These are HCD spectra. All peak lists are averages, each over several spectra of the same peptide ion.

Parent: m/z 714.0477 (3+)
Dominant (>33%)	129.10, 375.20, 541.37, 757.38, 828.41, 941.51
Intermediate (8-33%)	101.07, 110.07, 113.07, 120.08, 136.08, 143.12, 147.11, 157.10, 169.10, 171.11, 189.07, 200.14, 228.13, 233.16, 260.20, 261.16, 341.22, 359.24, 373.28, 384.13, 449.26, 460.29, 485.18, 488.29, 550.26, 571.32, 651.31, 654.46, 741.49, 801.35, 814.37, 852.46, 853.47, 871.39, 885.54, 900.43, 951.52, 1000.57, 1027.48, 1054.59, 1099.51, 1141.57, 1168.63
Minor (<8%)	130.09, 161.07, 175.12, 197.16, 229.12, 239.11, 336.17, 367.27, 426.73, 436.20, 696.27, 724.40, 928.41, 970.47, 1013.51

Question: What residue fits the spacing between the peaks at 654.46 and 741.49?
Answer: Gap 87.03: serine (S), residue mass 87.03.

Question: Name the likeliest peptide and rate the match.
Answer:
1. GVPTHLSDYGLDGSSIPALLK, probability 99%

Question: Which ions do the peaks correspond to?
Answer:
- immonium H, 110.07
- a(2), 129.10
- y(1)-NH3, 130.09
- immonium Y, 136.08
- y(1), 147.11
- b(2), 157.10
- y(2), 260.20
- int. PTH, 336.17
- y(3), 373.28
- int. PTHL, 449.26
- y(5), 541.37
- int. PTHLSD, 651.31
- y(6), 654.46
- y(7), 741.49
- y(9), 885.54
- b(9), 970.47
- y(10), 1000.57
- b(10), 1027.48